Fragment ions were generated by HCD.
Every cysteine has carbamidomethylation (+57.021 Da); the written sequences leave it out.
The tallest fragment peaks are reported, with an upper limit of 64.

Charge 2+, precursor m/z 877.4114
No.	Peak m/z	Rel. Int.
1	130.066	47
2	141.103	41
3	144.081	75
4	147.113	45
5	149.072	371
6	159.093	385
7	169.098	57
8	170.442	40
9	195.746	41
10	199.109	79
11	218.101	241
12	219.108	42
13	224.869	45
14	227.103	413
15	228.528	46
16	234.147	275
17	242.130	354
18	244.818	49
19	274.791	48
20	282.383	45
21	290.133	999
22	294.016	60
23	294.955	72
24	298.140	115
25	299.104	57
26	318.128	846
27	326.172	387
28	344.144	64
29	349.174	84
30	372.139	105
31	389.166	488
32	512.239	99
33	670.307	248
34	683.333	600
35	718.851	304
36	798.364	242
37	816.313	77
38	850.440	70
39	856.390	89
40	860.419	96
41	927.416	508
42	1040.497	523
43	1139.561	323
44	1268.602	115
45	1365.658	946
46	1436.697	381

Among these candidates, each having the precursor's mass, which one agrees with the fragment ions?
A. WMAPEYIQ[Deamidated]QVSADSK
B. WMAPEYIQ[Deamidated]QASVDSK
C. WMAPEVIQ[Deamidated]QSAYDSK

(C)

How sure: high, 98%
Labelled peaks:
141.103: internal-AP-CO
147.113: y1
159.093: Imm-W
169.098: internal-AP
199.109: internal-PE-CO
227.103: internal-PE
234.147: y2
290.133: a2
298.140: internal-APE
318.128: b2
326.172: internal-PEV
349.174: y3
389.166: b3
512.239: y4
670.307: y6
683.333: y12++
718.851: y13++
798.364: y7
927.416: y8
1040.497: y9
1139.561: y10
1268.602: y11
1365.658: y12
1436.697: y13